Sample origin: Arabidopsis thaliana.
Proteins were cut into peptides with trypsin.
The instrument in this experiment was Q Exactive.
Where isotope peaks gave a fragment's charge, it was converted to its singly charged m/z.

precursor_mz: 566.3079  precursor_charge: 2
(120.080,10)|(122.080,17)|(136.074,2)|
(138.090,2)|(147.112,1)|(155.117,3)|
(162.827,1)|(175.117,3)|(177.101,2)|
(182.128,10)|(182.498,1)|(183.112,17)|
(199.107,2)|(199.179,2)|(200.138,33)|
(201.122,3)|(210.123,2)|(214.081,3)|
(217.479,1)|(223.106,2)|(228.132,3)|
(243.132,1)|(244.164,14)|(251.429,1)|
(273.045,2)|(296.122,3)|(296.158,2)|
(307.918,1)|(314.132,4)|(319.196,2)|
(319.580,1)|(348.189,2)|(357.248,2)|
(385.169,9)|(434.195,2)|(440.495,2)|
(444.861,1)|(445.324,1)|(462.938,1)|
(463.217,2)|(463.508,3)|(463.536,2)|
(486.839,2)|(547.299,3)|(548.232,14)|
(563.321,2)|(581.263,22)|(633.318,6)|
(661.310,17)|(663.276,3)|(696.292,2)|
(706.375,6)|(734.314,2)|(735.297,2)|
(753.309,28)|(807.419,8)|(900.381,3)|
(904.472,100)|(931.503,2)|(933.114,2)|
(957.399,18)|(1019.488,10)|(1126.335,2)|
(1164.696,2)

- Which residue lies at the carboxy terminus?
  Lysine, symbol K.

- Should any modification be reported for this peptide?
  No, none to report.

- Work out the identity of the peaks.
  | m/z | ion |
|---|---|
| 147.11 | y(1)+ |
| 244.16 | y(2)+ |
| 357.25 | y(3)+ |
| 706.38 | y(6)+ |
| 807.42 | y(7)+ |
| 904.47 | y(8)+ |
| 228.13 | b(2)+ |
| 210.12 | b(2)-H2O+ |
| 200.14 | a(2)+ |
| 296.12 | internal-PTD-H2O |
| 314.13 | internal-PTD |
| 348.19 | internal-AYL |
| 385.17 | internal-PTDA |
| 463.22 | internal-DAYL |
| 548.23 | internal-PTDAY |
| 661.31 | internal-PTDAYL |
| 136.07 | imm(Y) |

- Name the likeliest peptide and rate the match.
  QVPTDAYLPK 98%

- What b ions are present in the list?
  b2.

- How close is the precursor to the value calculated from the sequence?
  Calculation gives m/z 566.3059, hence an error of +3.6 ppm.